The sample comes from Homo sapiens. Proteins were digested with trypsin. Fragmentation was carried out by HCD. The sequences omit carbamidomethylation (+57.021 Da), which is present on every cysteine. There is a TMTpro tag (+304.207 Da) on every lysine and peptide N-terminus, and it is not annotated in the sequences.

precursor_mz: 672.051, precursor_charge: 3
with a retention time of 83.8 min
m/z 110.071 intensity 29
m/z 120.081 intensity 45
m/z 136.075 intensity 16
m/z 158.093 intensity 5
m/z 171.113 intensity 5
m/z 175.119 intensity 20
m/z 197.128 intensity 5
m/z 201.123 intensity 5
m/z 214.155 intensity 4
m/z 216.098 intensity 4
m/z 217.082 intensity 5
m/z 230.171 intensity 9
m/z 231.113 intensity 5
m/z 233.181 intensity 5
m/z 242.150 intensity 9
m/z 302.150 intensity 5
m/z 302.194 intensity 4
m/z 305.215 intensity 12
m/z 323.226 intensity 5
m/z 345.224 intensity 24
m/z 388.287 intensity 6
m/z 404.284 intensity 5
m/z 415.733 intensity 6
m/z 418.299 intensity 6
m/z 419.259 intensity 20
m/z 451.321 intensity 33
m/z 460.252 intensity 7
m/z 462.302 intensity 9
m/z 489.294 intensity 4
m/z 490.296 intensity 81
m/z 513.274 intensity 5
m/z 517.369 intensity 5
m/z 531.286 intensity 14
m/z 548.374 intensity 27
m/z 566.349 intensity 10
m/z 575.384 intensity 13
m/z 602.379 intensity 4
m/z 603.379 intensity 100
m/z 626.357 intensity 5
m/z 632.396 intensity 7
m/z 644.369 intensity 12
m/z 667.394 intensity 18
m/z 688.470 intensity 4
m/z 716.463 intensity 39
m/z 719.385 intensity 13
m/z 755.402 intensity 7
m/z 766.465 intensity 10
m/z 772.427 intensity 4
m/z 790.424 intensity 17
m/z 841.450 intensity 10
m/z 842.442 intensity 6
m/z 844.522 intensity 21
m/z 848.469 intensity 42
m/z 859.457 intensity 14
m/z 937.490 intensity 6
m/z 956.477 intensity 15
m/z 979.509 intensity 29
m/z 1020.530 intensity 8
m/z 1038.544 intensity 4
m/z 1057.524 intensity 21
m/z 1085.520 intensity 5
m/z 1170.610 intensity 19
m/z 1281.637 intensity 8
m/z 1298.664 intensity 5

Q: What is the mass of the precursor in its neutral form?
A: The expression (m/z − 1.00728) × 3 evaluates to 2013.131 Da.

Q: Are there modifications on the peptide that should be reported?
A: Modifications to report: none.

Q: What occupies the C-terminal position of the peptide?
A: It is lysine (K).

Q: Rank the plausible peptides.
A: VLDSEMVAVVTDK (0.99)

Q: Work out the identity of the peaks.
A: 451.321 [y1 +K], 566.349 [y2 +D], 667.394 [y3 +T], 766.465 [y4 +V], 404.284 [b1 +V], 517.369 [b2 +L], 632.396 [b3 +D], 848.469 [b5 +SE], 979.509 [b6 +M], 305.215 [tag ion]

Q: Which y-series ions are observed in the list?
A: y1, y2, y3 and y4.

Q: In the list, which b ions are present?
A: b1, b2, b3, b5 and b6.